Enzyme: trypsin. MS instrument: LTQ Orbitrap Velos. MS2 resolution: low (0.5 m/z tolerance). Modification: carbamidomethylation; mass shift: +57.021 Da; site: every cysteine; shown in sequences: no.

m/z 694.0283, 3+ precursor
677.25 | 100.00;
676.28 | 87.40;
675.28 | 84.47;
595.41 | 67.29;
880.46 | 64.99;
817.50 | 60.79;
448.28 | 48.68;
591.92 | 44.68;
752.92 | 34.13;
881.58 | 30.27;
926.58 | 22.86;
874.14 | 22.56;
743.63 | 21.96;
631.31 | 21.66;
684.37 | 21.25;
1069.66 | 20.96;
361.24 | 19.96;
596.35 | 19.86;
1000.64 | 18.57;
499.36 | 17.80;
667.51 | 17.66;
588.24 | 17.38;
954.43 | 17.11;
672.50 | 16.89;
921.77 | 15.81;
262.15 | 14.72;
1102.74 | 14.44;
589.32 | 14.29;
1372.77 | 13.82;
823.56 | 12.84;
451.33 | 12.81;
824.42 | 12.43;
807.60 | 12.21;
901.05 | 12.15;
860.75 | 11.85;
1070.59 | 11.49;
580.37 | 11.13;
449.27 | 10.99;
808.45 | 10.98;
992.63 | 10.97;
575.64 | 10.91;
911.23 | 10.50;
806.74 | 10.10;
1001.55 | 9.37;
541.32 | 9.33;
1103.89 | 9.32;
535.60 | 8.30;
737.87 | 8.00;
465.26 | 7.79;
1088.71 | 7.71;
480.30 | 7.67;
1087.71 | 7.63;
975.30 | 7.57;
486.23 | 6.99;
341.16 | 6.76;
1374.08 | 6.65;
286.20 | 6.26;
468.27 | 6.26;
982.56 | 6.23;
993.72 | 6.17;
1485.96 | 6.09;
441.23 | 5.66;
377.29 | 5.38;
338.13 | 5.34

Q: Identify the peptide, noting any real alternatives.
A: ASAPNFLDLASIGDLFSVSR (confident)

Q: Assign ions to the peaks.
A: y2 +SR = 262.15, y3 +V = 361.24, y4 +S = 448.28, y5 +F = 595.41, y7 +DL = 823.56, y8 +G = 880.46, b5 = 441.23, b6 +F = 588.24, b9^2+ +LDL = 465.26, b10 +A = 1000.64, b11 +S = 1087.71, b14 +IGD = 1372.77, b15 +L = 1485.96, b15^2+ = 743.63, b17^2+ +FS = 860.75, y14-H2O^2+ = 737.87, b7-NH3 = 684.37, b10-H2O = 982.56, b12-H2O^2+ = 591.92, b18-H2O^2+ = 901.05, y4 isotope = 449.27, y5 isotope = 596.35, y8 isotope = 881.58, b10 isotope = 1001.55

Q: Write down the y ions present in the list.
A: y2, y3, y4, y5, y7 and y8.

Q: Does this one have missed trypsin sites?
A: No site was missed.

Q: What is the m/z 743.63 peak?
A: The ion b15^2+ accounts for m/z 743.63: the first 15 residues (ASAPNFLDLASIGDL), charge 2+.

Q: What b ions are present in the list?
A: b5, b6, b9, b10, b11, b14, b15 and b17.